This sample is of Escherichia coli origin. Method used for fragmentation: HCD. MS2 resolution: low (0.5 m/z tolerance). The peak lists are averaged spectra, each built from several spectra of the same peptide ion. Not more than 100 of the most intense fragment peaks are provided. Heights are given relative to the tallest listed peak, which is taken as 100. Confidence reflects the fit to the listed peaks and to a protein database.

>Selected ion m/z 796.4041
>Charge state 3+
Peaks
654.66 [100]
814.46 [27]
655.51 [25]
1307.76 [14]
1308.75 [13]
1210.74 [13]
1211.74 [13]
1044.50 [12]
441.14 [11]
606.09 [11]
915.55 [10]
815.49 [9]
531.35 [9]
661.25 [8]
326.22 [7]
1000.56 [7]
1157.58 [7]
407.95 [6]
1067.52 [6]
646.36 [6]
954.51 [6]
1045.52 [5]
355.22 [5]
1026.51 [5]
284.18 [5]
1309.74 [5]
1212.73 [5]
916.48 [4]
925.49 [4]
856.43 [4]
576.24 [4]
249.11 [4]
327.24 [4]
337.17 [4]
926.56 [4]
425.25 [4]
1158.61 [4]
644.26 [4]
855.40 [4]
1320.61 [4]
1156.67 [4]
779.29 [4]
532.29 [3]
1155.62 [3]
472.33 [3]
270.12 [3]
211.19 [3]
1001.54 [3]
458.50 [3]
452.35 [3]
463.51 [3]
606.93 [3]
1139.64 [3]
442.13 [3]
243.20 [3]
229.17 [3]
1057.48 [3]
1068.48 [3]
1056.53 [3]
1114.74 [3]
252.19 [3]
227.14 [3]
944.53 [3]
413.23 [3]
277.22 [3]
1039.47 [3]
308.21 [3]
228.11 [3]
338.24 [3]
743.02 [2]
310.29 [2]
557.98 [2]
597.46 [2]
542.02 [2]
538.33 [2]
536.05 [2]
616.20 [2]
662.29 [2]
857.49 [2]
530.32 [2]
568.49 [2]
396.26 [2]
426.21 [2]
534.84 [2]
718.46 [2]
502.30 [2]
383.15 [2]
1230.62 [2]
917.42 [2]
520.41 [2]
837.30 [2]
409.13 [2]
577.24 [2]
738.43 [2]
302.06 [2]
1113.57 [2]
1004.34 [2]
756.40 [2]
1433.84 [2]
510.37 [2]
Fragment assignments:
b3+: 302.06
b4-H2O+: 383.15
b5+: 530.32
y5+: 531.35
y5+ isotope: 532.29
y6+: 646.36
b7+: 756.40
y8+: 814.46
y8+ isotope: 815.49
b8+: 855.40
y9+: 915.55
y9+ isotope: 916.48
b9+: 954.51
y10-H2O+: 1026.51
y10+: 1044.50
y10+ isotope: 1045.52
b10+: 1067.52
b10+ isotope: 1068.48
y11+: 1157.58
y11+ isotope: 1158.61
b11+: 1230.62
y12+: 1320.61
y13+: 1433.84
Best hit: EN(deam)GVEPEVVLYLETPADAATLR
Confidence: 0.99
PTMs: deamidation on N2; Share of listed intensity explained: 24%; Cleavages seen: 12 of 21; Residues whose order the peaks leave open: E1-G3, V4-E5, P6-E7, P15-A16, A18-R22